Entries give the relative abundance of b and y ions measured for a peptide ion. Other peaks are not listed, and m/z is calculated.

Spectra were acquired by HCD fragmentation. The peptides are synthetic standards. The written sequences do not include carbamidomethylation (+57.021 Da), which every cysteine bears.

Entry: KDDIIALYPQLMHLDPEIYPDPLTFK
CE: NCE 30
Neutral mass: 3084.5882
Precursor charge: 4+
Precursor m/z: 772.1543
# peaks
147.11/4.00 = y1;
244.13/4.00 = b2;
294.18/8.00 = y2;
303.19/2.00 = y5²⁺;
359.16/3.00 = b3;
395.23/10.00 = y3;
409.23/40.99 = y7²⁺;
472.24/8.00 = b4;
490.76/15.00 = y8²⁺;
585.32/12.00 = b5;
605.37/75.98 = y5;
656.36/17.00 = b6;
720.39/16.00 = y6;
769.45/32.01 = b7;
769.91/3.00 = b13²⁺;
817.45/100.00 = y7;
826.45/5.00 = b14²⁺;
883.96/22.00 = b15²⁺;
932.51/27.00 = b8;
980.51/20.00 = y8;
997.01/46.00 = b17²⁺;
1053.55/20.00 = b18²⁺;
1077.55/7.00 = y18²⁺;
1093.59/5.00 = y9;
1135.08/3.00 = b19²⁺;
1157.62/2.00 = b10;
1319.69/2.00 = y11;
1401.74/2.00 = b12

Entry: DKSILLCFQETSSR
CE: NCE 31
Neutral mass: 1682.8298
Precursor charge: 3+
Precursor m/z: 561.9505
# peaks
175.12/10.00 = y1;
244.13/6.00 = b2;
262.15/7.00 = y2;
279.17/1.00 = b5²⁺;
331.16/4.00 = b3;
335.71/2.00 = b6²⁺;
349.18/21.00 = y3;
354.17/4.00 = y6²⁺;
415.73/3.00 = b7²⁺;
427.70/4.00 = y7²⁺;
444.25/15.00 = b4;
450.23/58.98 = y4;
507.72/15.00 = y8²⁺;
553.29/4.00 = b9²⁺;
557.33/36.01 = b5;
564.26/3.00 = y9²⁺;
579.27/100.00 = y5;
670.41/33.01 = b6;
707.33/68.99 = y6;
830.44/21.00 = b7;
854.40/52.00 = y7;
977.51/5.00 = b8;
1014.43/18.99 = y8;
1105.57/2.00 = b9;
1127.52/3.00 = y9

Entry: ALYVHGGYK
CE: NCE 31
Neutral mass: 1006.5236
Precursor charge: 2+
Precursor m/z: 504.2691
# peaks
147.11/9.00 = y1;
185.13/29.00 = b2;
281.14/11.00 = y5²⁺;
310.18/2.00 = y2;
330.68/7.00 = y6²⁺;
348.19/15.00 = b3;
367.20/5.00 = y3;
412.21/37.99 = y7²⁺;
424.22/31.01 = y4;
447.26/1.00 = b4;
468.75/15.00 = y8²⁺;
561.28/68.99 = y5;
584.32/2.00 = b5;
660.35/48.00 = y6;
698.36/2.00 = b7;
823.41/100.00 = y7;
861.43/2.00 = b8;
936.49/5.00 = y8

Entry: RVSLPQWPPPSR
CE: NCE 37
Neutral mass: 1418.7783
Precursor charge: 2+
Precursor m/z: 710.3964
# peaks
175.12/87.99 = y1;
341.21/4.00 = b6²⁺;
343.21/4.00 = b3;
434.25/12.00 = b7²⁺;
456.26/5.00 = y4;
456.29/15.00 = b4;
482.75/6.00 = y8²⁺;
553.31/100.00 = y5;
681.40/60.01 = b6;
739.39/17.00 = y6;
867.48/83.01 = b7;
964.50/85.01 = y8;
1077.58/12.00 = y9;
1164.62/30.00 = y10;
1245.67/14.00 = b11;
1263.68/36.01 = y11

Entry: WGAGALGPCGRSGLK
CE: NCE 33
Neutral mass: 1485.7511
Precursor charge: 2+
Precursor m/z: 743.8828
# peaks
147.11/15.00 = y1;
244.11/17.00 = b2;
260.20/3.00 = y2;
315.15/11.00 = b3;
372.17/6.00 = b4;
404.25/2.00 = y4;
443.20/14.00 = b5;
466.24/11.00 = y9²⁺;
522.78/11.00 = y10²⁺;
556.29/10.00 = b6;
558.30/2.00 = y11²⁺;
586.81/13.00 = y12²⁺;
613.31/6.00 = b7;
617.37/6.00 = y6;
622.33/11.00 = y13²⁺;
650.84/17.00 = y14²⁺;
777.40/3.00 = y7;
874.46/35.01 = y8;
931.48/100.00 = y9;
1044.56/39.99 = y10;
1115.60/12.00 = y11;
1172.62/13.00 = y12;
1243.66/6.00 = y13;
1300.68/12.00 = y14;
1340.65/3.00 = b14

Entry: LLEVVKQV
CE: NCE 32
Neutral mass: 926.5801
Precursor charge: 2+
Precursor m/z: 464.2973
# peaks
118.09/37.99 = y1;
227.18/83.01 = b2;
246.14/35.01 = y2;
356.22/39.99 = b3;
374.24/100.00 = y3;
455.29/34.01 = b4;
473.31/50.98 = y4;
572.38/35.01 = y5;
701.42/60.99 = y6;
810.51/9.00 = b7;
814.50/20.00 = y7

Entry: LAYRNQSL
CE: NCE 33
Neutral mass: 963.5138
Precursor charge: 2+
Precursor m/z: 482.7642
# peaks
132.10/21.00 = y1;
185.13/27.00 = b2;
219.13/14.00 = y2;
309.67/2.00 = b5²⁺;
373.70/3.00 = b6²⁺;
417.22/3.00 = b7²⁺;
426.22/2.00 = y7²⁺;
504.29/6.00 = b4;
617.34/12.00 = y5;
618.34/18.01 = b5;
746.39/21.00 = b6;
780.40/100.00 = y6;
833.43/18.01 = b7;
851.44/75.98 = y7

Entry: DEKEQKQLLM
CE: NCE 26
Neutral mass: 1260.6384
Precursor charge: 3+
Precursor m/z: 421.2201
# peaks
150.06/100.00 = y1;
245.08/21.00 = b2;
263.14/9.00 = y2;
373.17/2.00 = b3;
443.72/10.00 = b7²⁺;
445.24/6.00 = y7²⁺;
500.26/45.00 = b8²⁺;
502.21/7.00 = b4;
509.29/10.00 = y8²⁺;
556.80/18.01 = b9²⁺;
630.27/15.00 = b5;
758.37/7.00 = b6;
886.43/4.00 = b7;
999.51/4.00 = b8

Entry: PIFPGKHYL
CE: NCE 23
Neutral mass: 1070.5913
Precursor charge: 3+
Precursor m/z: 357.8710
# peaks
132.10/35.01 = y1;
211.14/48.00 = b2;
295.17/20.00 = y2;
320.69/2.00 = b6²⁺;
357.70/100.00 = y6²⁺;
389.22/28.00 = b7²⁺;
431.23/70.02 = y7²⁺;
432.22/18.01 = y3;
470.76/24.00 = b8²⁺;
487.78/20.00 = y8²⁺;
560.32/5.00 = y4;
617.34/21.00 = y5;
640.38/7.00 = b6;
714.39/79.00 = y6;
861.46/8.00 = y7